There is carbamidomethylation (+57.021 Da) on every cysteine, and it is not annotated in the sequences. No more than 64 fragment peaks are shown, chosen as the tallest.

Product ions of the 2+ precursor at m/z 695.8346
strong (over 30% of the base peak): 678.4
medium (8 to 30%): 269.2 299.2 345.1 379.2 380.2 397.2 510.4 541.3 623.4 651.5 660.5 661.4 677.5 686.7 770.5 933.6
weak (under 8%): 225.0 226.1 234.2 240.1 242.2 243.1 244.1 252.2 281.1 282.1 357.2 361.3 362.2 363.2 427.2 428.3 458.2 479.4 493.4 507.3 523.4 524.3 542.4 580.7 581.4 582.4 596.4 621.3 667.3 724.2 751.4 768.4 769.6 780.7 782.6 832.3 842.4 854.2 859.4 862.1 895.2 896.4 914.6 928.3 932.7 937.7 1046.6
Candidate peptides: {"DNDIYFPEELK[Label:13C(6)15N(2)]": "very strong"}
Theoretical neutral mass: 1389.6544 Da | Bond coverage: 6 of 10 | Protein match: Poly(ribitol-phosphate) beta-N-acetylglucosaminyltransferase TarS (tarS, A0A0H3JPC6) | Position in protein: 165-175 | Species: Staphylococcus aureus | Neutral mass: 1389.655 Da | Stretches of unproven order: D1-N2, P7-E8, E9-K11
Peak labels: b3 = 345.1, y3-H2O = 379.2, y3-NH3 = 380.2, y3 = 397.2, b4 = 458.2, y9++ = 581.4, b5 = 621.3, y5 = 623.4, prec-H2O++ = 686.7, b6-NH3 = 751.4, b6 = 768.4, b6 iso1 = 769.6, y6 = 770.5, y7 = 933.6, y8 = 1046.6

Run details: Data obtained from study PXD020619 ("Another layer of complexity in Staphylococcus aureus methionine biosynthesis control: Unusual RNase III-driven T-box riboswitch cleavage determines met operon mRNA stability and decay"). The biological source of the sample is Staphylococcus aureus subsp. aureus str. Newman. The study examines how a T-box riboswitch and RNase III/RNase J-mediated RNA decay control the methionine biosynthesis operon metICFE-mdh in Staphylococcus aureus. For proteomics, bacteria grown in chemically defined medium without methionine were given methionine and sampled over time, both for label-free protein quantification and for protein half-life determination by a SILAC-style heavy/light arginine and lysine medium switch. Experimental condition: strain: Newman; material: cells; medium: chemically defined medium without methionine; treatment: methionine addition after methionine deprivation; dose: 10 mM methionine. The peptides result from digestion with trypsin. Fragment tolerance: 0.5 m/z.